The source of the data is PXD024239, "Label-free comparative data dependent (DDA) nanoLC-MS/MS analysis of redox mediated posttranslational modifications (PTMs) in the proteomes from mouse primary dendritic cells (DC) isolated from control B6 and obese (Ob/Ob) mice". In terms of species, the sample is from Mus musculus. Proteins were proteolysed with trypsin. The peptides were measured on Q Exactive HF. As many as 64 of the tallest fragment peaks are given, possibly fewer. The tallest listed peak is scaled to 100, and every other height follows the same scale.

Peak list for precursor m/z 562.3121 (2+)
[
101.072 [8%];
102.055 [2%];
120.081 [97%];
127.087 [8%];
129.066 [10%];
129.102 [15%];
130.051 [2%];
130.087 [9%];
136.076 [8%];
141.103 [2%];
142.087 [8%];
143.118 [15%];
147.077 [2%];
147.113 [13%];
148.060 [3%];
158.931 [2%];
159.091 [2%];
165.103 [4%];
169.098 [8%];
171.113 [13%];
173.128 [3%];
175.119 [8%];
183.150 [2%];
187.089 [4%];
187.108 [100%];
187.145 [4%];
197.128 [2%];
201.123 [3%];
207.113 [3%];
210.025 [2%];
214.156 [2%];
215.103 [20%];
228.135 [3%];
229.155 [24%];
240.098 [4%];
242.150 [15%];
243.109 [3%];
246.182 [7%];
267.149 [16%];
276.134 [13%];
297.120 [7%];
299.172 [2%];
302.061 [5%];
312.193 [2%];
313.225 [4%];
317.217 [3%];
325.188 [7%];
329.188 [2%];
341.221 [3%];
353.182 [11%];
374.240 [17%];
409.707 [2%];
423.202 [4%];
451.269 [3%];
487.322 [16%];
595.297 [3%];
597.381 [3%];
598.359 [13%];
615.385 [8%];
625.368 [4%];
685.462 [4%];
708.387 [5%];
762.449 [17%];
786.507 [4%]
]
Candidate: DVFFQLGAVK (prob. 0.99)
Formula: C54H82N12O14; Monoisotopic mass: 1122.6073 Da; Error: +2.0 ppm; Bonds covered: 8 of 9; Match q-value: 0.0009; Source protein: Cell division cycle and apoptosis regulator protein 1 (Ccar1, Q8CH18); Residues: 164-173; Species: Mus musculus; Observed mass: 1122.610 Da; Residues the ladder does not order: D1-V2
Fragment ions: 147.113: y1+ | 246.182: y2+ | 317.217: y3+ | 374.240: y4+ | 487.322: y5+ | 615.385: y6+ | 762.449: y7+ | 215.103: b2+ | 129.102: y1-H2O+ | 130.087: y1-NH3+ | 229.155: y2-NH3+ | 598.359: y6-NH3+ | 187.108: a2+ | 129.066: internal-GA | 143.118: internal-LG-CO | 171.113: internal-LG | 214.156: internal-QL-CO | 228.135: internal-GAV | 242.150: internal-QL | 276.134: internal-FQ | 299.172: internal-QLG | 341.221: internal-LGAV | 423.202: internal-FFQ | 101.072: Q immonium | 120.081: F immonium